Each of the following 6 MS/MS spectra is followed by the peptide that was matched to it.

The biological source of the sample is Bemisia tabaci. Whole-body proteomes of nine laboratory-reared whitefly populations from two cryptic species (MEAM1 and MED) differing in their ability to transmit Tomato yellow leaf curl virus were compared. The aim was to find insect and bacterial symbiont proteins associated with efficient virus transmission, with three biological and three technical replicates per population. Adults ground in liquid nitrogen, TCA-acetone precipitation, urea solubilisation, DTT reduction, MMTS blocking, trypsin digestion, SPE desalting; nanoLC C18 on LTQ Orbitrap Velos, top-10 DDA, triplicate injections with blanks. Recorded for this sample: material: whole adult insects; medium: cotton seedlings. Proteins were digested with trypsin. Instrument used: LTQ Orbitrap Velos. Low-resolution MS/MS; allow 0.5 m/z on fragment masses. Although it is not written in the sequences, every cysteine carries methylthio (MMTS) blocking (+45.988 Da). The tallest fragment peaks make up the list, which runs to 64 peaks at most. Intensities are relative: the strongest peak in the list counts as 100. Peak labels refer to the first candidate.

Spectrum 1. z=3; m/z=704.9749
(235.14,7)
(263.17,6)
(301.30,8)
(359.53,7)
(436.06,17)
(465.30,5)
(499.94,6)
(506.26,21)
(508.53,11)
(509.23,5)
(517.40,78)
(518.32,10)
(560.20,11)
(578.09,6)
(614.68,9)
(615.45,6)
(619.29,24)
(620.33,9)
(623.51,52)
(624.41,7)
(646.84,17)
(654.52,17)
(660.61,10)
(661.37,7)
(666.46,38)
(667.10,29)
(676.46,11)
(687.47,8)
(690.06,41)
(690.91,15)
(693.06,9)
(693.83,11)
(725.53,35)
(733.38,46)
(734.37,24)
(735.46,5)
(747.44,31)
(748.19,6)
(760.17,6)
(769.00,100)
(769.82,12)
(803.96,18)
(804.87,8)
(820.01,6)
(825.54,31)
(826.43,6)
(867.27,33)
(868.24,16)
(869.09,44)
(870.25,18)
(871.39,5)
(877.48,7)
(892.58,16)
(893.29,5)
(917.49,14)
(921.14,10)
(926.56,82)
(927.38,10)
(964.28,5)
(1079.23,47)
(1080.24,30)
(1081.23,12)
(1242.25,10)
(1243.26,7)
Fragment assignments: 506.26 y4 | 517.40 y8^2+ | 619.29 y5 | 620.33 y5 iso1 | 623.51 y10^2+ | 646.84 b16^3+ | 666.46 y16^3+ | 690.06 b11^2+ | 733.38 y6 | 734.37 y6 iso1 | 747.44 b12^2+ | 803.96 b13^2+ | 867.27 b7 | 868.24 b7 iso1 | 877.48 b14^2+ | 892.58 y14^2+ | 921.14 b15^2+ | 964.28 b8 | 1079.23 b9 | 1080.24 b9 iso1
Peptide call: DGRPYCEPDYHNLFSPR as its M+1 isotope
Reliability: near certain, 99%
Organism: Bemisia tabaci

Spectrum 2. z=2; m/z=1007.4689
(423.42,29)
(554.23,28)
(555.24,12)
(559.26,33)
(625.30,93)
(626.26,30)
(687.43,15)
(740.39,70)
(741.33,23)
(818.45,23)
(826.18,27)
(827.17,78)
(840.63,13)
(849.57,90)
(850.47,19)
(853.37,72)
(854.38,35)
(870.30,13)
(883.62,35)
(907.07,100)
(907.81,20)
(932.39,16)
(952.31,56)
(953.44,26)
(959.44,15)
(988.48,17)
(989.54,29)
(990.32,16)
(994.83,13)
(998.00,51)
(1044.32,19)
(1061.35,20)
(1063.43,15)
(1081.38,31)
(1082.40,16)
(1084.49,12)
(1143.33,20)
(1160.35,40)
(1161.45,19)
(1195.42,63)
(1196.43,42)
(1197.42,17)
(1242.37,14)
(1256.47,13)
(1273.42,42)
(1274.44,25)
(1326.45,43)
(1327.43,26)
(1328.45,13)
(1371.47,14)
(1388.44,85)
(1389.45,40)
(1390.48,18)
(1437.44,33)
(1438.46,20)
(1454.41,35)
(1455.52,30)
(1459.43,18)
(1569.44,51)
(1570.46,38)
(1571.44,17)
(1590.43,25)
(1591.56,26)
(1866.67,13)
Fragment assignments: 554.23 y4 | 555.24 y4 iso1 | 559.26 b5 | 625.30 y5 | 626.26 y5 iso1 | 849.57 y14^2+ | 853.37 y7 | 854.38 y7 iso1 | 907.07 y15^2+ | 932.39 b8 | 952.31 y8 | 953.44 y8 iso1 | 998.00 parent-H2O^2+ | 1044.32 b9-NH3 | 1061.35 b9 | 1063.43 y9-H2O | 1081.38 y9 | 1082.40 y9 iso1 | 1143.33 b10-NH3 | 1160.35 b10 | 1161.45 b10 iso1 | 1195.42 y10 | 1196.43 y10 iso1 | 1256.47 b11-NH3 | 1273.42 b11 | 1274.44 b11 iso1 | 1326.45 y11 | 1327.43 y11 iso1 | 1371.47 b12-NH3 | 1388.44 b12 | 1389.45 b12 iso1 | 1454.41 y12 | 1455.52 y12 iso1 | 1459.43 b13 | 1569.44 y13 | 1570.46 y13 iso1 | 1590.43 b14 | 1591.56 b14 iso1 | 1866.67 b16
Peptide call: SLDKDQMNEVIDAMFEK as its M+1 isotope
Reliability: near certain, 99%
Organism: Bemisia tabaci

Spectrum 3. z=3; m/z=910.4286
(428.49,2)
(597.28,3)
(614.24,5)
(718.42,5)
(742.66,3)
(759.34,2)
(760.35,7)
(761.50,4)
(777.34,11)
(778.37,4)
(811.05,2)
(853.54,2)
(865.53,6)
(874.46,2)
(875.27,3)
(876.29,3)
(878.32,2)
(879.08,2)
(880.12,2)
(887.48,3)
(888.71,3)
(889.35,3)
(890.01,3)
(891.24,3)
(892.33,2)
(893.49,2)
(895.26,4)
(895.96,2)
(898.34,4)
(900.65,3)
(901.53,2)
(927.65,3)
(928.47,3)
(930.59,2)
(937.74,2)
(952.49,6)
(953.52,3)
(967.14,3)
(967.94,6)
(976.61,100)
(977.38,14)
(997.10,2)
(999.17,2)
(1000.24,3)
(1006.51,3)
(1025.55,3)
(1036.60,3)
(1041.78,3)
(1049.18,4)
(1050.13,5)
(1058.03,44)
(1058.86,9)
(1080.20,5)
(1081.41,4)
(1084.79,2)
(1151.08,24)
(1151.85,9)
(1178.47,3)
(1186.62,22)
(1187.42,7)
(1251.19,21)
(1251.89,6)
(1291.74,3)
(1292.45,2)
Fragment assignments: 597.28 b5-NH3 | 614.24 b5 | 718.42 y7 | 759.34 b6-H2O | 760.35 b6-NH3 | 761.50 b6-NH3 iso1 | 777.34 b6 | 778.37 b6 iso1 | 865.53 y8 | 874.46 b7 | 952.49 y9 | 976.61 y18^2+ | 1058.03 y19^2+ | 1151.08 y20^2+ | 1178.47 b21^2+ | 1186.62 y21^2+ | 1251.19 y22^2+
Peptide call: NLEAWYPPGHGDFYESFSNSGLLK as its M+1 isotope
Reliability: near certain, 99%

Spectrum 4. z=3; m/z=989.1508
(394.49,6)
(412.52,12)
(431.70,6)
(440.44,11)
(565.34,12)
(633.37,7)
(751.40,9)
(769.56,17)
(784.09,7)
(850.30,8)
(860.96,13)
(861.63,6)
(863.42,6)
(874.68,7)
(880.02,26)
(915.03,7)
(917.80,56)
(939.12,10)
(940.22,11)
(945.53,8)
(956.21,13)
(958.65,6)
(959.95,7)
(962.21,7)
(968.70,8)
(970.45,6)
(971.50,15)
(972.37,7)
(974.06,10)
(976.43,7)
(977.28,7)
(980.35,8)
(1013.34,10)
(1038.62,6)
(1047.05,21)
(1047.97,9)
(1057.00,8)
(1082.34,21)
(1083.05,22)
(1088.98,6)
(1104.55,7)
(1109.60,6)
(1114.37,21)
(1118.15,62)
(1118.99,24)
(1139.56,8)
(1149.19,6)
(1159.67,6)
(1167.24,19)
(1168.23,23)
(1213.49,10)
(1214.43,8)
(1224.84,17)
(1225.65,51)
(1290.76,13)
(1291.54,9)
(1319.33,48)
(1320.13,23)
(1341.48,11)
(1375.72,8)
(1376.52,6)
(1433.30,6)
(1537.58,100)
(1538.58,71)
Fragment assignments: 633.37 y5 | 784.09 y13^2+ | 860.96 y22^3+ | 861.63 y7 | 880.02 y23^3+ | 917.80 y24^3+ | 939.12 y15^2+ | 940.22 b25^3+ | 958.65 y8-H2O | 976.43 y8 | 1047.05 y17^2+ | 1082.34 y18^2+ | 1118.15 y19^2+ | 1139.56 y9 | 1290.76 y22^2+ | 1319.33 y23^2+ | 1375.72 y24^2+ | 1433.30 y25^2+
Peptide call: VDIGMDVAASEFYKEGLYDLDFKNPK as its M+1 isotope
Reliability: near certain, 99%
Organism: Bemisia tabaci

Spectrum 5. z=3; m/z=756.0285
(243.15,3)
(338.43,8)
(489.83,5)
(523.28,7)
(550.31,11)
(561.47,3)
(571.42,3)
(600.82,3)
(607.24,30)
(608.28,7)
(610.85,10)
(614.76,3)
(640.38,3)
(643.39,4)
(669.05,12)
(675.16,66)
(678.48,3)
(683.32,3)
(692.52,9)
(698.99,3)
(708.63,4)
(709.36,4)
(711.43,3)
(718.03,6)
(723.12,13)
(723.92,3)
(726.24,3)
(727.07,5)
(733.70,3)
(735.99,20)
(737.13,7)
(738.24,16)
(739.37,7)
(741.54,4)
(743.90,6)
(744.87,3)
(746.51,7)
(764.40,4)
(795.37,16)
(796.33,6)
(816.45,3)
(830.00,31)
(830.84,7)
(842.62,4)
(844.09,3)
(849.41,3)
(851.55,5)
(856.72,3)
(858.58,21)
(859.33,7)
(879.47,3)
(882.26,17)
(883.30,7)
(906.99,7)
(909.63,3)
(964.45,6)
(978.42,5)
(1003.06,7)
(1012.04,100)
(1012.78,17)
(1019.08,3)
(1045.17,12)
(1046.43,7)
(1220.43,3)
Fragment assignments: 243.15 b2 | 338.43 y2 | 550.31 y4 | 561.47 b10^2+ | 607.24 y5 | 608.28 y5 iso1 | 610.85 b11^2+ | 669.05 y18-H2O^3+ | 675.16 y18^3+ | 683.32 b6 | 692.52 b12^2+ | 723.12 y13^2+ | 735.99 b13^2+ | 738.24 y6 | 739.37 y6 iso1 | 764.40 b14^2+ | 795.37 y7 | 796.33 y7 iso1 | 830.00 b15^2+ | 858.58 b16^2+ | 882.26 y8 | 883.30 y8 iso1 | 964.45 b18^2+ | 1012.04 y18^2+ | 1045.17 y9
Peptide call: IEPITEHIGMVYSGMGPDYR as its M+1 isotope
Reliability: near certain, 99%
Organism: Bemisia tabaci

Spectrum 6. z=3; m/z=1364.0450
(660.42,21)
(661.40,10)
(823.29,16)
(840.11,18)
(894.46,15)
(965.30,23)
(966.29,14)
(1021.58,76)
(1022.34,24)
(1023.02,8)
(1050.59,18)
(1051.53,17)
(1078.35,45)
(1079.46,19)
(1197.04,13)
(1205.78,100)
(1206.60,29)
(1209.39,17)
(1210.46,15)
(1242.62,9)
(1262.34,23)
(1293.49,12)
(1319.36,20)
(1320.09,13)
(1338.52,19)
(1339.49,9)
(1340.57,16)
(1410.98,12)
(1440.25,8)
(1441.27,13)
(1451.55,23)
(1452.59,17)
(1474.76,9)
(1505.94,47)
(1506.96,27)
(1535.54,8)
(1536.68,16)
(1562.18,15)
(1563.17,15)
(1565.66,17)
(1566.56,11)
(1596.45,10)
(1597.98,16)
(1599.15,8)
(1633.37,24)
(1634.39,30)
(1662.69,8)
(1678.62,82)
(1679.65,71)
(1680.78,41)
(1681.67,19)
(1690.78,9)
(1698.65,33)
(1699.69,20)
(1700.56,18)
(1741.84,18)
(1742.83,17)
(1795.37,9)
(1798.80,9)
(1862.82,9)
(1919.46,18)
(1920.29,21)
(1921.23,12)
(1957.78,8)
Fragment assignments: 823.29 b7 | 965.30 b9 | 966.29 b9 iso1 | 1021.58 y17^2+ | 1078.35 b10 | 1079.46 b10 iso1 | 1205.78 y21^2+ | 1209.39 b11 | 1210.46 b11 iso1 | 1262.34 y22^2+ | 1293.49 y11 | 1319.36 y23^2+ | 1338.52 b12 | 1339.49 b12 iso1 | 1440.25 y25^2+ | 1451.55 b13 | 1452.59 b13 iso1 | 1505.94 y26^2+ | 1535.54 y13 | 1562.18 y27^2+ | 1565.66 b14 | 1566.56 b14 iso1 | 1597.98 y28^2+ | 1633.37 y29^2+ | 1678.62 b15 | 1679.65 b15 iso1 | 1690.78 y30^2+ | 1698.65 y14 | 1699.69 y14 iso1 | 1862.82 b33^2+ | 1919.46 y34^2+
Peptide call: HLDQLTDAAIMELNLPTGIPFVYELDENFKPVVSMK as its M+2 isotope
Reliability: near certain, 99%
Organism: Bemisia tabaci